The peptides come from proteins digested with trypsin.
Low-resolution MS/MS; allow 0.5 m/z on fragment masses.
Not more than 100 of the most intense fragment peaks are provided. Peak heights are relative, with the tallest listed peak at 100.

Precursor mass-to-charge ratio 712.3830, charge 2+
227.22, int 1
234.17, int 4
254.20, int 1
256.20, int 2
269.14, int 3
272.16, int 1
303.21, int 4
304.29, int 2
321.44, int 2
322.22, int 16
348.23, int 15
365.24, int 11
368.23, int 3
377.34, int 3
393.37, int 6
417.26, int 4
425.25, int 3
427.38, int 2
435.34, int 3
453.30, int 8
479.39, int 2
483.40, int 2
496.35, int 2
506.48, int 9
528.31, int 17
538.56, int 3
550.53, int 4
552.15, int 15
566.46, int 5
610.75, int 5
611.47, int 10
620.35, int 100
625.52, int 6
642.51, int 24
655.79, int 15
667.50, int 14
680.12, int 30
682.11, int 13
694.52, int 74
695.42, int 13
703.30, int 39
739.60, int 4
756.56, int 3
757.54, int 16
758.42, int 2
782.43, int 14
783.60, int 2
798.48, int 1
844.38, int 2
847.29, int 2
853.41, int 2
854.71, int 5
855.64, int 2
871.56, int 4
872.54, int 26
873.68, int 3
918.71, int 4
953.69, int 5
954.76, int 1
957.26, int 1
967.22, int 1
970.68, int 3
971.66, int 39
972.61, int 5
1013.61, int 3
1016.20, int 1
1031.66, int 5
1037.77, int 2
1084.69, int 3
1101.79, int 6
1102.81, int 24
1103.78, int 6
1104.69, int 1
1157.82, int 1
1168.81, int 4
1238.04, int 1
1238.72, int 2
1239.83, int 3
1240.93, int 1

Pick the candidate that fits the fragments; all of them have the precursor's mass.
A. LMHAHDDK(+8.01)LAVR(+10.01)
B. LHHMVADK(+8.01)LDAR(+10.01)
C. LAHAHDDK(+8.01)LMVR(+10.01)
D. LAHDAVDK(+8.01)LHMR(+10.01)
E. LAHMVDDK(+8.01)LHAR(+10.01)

Option E: LAHMVDDK(+8.01)LHAR(+10.01). Counting the matched b and y ions gives 6 for A, 7 for B, 9 for C, 10 for D and 19 for E.

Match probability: 0.99
Matched peaks: 256.20 = y2; 393.37 = y3; 506.48 = y4; 642.51 = y5; 757.54 = y6; 872.54 = y7; 971.66 = y8; 1102.81 = y9; 552.15 = y9++; 655.79 = y11++; 322.22 = b3; 453.30 = b4; 667.50 = b6; 782.43 = b7; 1031.66 = b9; 1168.81 = b10; 625.52 = y5-NH3; 739.60 = y6-H2O; 953.69 = y8-H2O; 1084.69 = y9-H2O; 435.34 = b4-H2O; 1013.61 = b9-H2O; 425.25 = a4; 611.47 = y10-H2O++ or b11-H2O++; 620.35 = y10++ or b11++; 703.30 = p-H2O++; 758.42 = y6 iso1; 783.60 = b7 iso1; 873.68 = y7 iso1; 954.76 = y8-H2O iso1; 972.61 = y8 iso1; 1103.78 = y9 iso1